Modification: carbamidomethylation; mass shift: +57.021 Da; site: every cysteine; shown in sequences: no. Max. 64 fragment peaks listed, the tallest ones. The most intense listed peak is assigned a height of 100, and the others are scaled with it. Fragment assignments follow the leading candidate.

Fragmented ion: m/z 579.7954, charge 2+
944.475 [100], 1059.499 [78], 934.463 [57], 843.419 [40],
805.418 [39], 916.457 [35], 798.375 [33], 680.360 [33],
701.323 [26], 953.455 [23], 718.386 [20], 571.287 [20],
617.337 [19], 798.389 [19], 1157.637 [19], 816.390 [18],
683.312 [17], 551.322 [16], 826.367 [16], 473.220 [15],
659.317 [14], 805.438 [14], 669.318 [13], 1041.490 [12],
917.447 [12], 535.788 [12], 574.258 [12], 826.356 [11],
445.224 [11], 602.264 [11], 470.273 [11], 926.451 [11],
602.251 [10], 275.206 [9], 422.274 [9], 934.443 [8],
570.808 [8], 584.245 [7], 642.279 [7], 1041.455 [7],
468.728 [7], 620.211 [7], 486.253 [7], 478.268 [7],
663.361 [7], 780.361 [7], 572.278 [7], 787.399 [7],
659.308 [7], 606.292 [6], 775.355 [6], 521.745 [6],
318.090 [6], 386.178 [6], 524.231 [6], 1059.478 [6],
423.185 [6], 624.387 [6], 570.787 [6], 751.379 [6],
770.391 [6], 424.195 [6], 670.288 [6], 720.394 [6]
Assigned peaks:
mz,ion
275.21,y_2
422.27,y_3
521.75,y_8-NH3^2
551.32,y_4
570.79,precursor-H2O^2
680.36,y_5
843.42,y_6
926.45,y_7-H2O
944.48,y_7
1041.49,y_8-H2O
1059.50,y_8
Candidate: VDTYEEFKK (probable, 90%)
Theoretical neutral mass: 1157.5605 Da | Mass error: +13.6 ppm | Backbone bonds with an ion: 7 of 8 | Source protein: Proline--tRNA ligase (proS, A0A3M7TMM7) | Order not fixed by the main ion series: none

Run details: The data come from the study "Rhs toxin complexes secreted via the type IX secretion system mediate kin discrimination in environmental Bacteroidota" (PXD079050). The specimen is from Chryseobacterium nematophagum. Digestion: trypsin. Spectrometer: timsTOF HT.